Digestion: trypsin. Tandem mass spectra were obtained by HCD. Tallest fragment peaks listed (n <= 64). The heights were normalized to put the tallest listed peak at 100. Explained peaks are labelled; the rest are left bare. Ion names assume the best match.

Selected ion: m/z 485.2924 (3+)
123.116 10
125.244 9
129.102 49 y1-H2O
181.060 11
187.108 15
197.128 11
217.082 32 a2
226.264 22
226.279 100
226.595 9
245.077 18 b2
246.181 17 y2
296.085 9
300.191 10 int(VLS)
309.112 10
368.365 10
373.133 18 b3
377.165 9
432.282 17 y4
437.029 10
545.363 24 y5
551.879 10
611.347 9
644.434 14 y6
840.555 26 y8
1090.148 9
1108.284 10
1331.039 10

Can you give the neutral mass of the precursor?
1452.855 Da, from (m/z − 1.00728) × 3.

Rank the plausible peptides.
DEQLKPVVLSVVK (confidence 0.99)

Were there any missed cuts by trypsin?
Missed sites: 0.

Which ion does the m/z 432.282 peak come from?
m/z 432.282 is y4: the last 4 residues (SVVK), charge 1+.